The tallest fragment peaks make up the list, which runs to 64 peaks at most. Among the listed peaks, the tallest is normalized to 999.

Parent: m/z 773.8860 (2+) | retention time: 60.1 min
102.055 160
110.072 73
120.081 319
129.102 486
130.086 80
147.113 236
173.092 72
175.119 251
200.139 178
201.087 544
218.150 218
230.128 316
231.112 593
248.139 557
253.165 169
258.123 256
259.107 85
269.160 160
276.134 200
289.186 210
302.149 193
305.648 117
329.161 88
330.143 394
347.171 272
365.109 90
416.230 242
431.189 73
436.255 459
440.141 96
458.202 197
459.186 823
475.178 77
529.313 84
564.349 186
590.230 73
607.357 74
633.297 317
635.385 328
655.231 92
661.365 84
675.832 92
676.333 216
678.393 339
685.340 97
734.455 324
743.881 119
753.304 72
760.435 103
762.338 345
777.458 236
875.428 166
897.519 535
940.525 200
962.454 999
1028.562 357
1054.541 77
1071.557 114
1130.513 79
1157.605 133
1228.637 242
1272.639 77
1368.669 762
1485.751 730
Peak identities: y1 +K (147.113), y2 +A (218.150), y3 +A (289.186), y4 +F (436.255), y5 +K(carb) (607.357), y6 +A (678.393), y7 +V (777.458), y8 +Y (940.525), y9 +M (1071.557), b2 +QF (276.134), b3 +A (347.171), y1-H2O (129.102), y1-NH3 (130.086), y2-H2O (200.139), y6-NH3 (661.365), y7-NH3 (760.435), y9-NH3 (1054.541), b2-H2O (258.123), b2-NH3 (259.107), b3-H2O (329.161), b3-NH3 (330.143), b4-H2O (458.202), b4-NH3 (459.186), b5-NH3 (590.230), a2 (248.139), imm(E) (102.055), imm(F) (120.081)
Top hit: QFAEMYVAK(carb)FAAK, 0.90
PTMs: carbamylation on K9
Elemental formula: C72H107N17O19S
Mass error: -4.9 ppm
Bond coverage: 11 of 12
Stretches of unproven order: Q1-F2

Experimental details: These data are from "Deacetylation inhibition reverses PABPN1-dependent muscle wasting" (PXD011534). Source species: Mus musculus. The study asks how reduced PABPN1 levels cause muscle wasting by comparing proteome and acetylome of mouse muscles expressing shRNA against PABPN1 with control muscles. Acetylated peptides were enriched with anti-acetyl-lysine beads and analysed alongside total proteomes. Experimental condition: genotype: PABPN1 knockdown (shRNA); extract: acetyl-lysine peptide enrichment. The enzyme used for digestion was trypsin. The instrument used was Q Exactive.